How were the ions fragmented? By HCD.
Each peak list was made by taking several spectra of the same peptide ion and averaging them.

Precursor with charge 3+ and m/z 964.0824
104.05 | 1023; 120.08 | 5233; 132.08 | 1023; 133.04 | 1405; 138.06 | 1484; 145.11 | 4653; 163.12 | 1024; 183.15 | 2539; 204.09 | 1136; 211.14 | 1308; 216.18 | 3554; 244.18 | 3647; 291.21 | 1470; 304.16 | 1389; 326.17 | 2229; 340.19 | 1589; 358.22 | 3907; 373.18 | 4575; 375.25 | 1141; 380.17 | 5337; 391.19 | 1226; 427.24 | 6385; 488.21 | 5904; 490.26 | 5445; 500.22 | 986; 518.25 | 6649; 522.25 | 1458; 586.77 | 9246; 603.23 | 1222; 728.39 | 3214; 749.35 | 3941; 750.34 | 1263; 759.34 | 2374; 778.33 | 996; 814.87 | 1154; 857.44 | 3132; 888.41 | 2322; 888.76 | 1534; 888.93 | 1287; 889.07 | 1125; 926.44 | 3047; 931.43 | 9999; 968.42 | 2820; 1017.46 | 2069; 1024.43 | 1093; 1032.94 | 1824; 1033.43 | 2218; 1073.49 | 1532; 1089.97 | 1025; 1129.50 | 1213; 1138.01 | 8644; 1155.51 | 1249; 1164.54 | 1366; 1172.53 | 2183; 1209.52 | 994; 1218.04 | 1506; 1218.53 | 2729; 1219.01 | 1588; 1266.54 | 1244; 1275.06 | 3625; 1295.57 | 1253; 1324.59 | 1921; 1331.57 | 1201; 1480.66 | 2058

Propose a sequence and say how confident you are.
[iTRAQ4plex]-VNC[Carbamidomethyl]PIEC[Carbamidomethyl]FMPLDVQADRDDS[Phospho]RE [0.99]

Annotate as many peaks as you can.
mz,ion
104.05,imm M
120.08,imm F
133.04,imm C(cam)
145.11,cleaved tag
183.15,int PI-CO
211.14,int PI
216.18,a1
244.18,b1
304.16,y2
326.17,int PLD
340.19,int PIE
358.22,b2
373.18,y3-H3PO4
380.17,y6-H3PO4(2+)
488.21,y4-H3PO4
490.26,a3
500.22,int C[Carbamidomethyl]PIE
518.25,b3
586.77,y10-H3PO4(2+)
603.23,y5-H3PO4
728.39,b5
749.35,y13-H3PO4(2+)
759.34,y6-H3PO4
778.33,int PIEC[Carbamidomethyl]FM
814.87,y14-H3PO4(2+)
857.44,b6
888.41,y15-H3PO4(2+)
931.43,precursor-H3PO4(3+)
968.42,y16-H3PO4(2+)
1017.46,b7
1032.94,y17-H3PO4(2+)
1033.43,y17-H3PO4(2+)+i
1138.01,y19-H3PO4(2+)
1164.54,b8
1172.53,y10-H3PO4
1218.04,y20-H3PO4(2+)
1218.53,y20-H3PO4(2+)+i
1219.01,y20-H3PO4(2+)+2i
1275.06,y21-H3PO4(2+)
1295.57,b9

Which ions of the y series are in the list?
y2.

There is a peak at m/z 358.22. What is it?
You are looking at b2 at m/z 358.22, which corresponds to the first 2 residues (VN), charge 1+.

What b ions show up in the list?
b1, b2, b3, b5, b6, b7, b8 and b9.

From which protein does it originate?
Fibronectin (Fn1, P11276), residues 2456 to 2477.